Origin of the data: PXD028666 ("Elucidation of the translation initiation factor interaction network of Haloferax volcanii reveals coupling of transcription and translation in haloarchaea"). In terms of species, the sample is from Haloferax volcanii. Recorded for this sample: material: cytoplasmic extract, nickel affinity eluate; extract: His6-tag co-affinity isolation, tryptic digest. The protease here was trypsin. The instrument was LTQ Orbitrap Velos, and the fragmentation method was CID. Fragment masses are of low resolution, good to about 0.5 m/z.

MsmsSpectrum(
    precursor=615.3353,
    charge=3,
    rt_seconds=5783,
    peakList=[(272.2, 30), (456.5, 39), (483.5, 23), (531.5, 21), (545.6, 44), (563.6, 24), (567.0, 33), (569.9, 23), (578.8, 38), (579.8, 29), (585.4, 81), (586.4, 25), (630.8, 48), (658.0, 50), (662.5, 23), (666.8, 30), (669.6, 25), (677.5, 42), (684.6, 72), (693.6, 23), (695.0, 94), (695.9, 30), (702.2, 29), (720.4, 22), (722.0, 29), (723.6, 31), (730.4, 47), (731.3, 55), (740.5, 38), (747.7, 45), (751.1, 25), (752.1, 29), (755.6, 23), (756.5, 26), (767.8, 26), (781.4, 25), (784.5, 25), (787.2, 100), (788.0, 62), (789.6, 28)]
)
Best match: KQLAVEAYADAVEALPR (confidence 0.99)
Mods: none | Elemental formula: C82H134N22O26 | Calculated monoisotopic mass: 1842.9840 Da | Mass error: +0.1 ppm | Intensity explained: 44% | Bond coverage: 7 of 16 | From protein: Thermosome subunit 3 (cct3, Q9HHA2) | Position in protein: 431-447 | Organism: Haloferax volcanii | Order not shown by the fragments: K1-A7, Y8-D10, P16-R17
Assigned peaks: {"y2": 272.2, "y4": 456.5, "b10(2+)": 545.6, "y5": 585.4, "y5 13C": 586.4, "b12(2+)": 630.8, "y6": 684.6, "y13-H2O(2+)": 693.6, "b13(2+)": 695.0, "b14(2+)": 730.4, "b7": 740.5, "y7": 755.6, "b15(2+)": 787.2}